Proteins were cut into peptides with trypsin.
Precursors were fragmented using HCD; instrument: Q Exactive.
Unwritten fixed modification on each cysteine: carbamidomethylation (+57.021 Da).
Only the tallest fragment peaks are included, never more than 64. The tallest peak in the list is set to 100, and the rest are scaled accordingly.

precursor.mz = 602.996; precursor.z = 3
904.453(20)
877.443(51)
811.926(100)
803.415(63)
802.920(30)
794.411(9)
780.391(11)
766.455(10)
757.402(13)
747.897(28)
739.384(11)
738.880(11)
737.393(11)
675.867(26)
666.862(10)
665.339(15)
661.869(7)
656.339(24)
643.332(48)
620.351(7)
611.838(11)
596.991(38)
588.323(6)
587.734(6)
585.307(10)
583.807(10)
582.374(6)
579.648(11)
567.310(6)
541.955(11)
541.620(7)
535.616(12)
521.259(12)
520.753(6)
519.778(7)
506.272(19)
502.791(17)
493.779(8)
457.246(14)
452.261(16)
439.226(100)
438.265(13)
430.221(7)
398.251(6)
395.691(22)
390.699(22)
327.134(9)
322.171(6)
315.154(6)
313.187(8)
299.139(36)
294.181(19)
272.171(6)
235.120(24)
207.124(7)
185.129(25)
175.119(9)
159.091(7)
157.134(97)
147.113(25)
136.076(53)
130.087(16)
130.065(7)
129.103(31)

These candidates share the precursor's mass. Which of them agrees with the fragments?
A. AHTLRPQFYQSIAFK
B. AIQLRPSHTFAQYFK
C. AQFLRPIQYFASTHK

B.

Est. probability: 0.99
Ion assignments: y1-H2O 129.103 | y1-NH3 130.087 | Imm-Y 136.076 | y1 147.113 | a2 157.134 | b2 185.129 | y2 294.181 | b3 313.187 | int. QLR 398.251 | b8(2+) 452.261 | y3 457.246 | b9-H2O(2+) 493.779 | b9(2+) 502.791 | y8(2+) 521.259 | y13(3+) 541.620 | y13(3+) M+1 541.955 | b10-H2O(2+) 567.310 | b5 582.374 | y4 585.307 | p-H2O(3+) 596.991 | b11(2+) 611.838 | y5 656.339 | b12-H2O(2+) 666.862 | b12(2+) 675.867 | y12-H2O(2+) 738.880 | y12-NH3(2+) 739.384 | y12(2+) 747.897 | b13(2+) 757.402 | b7 766.455 | y13-H2O(2+) 802.920 | y6 803.415 | y13(2+) 811.926 | y7 904.453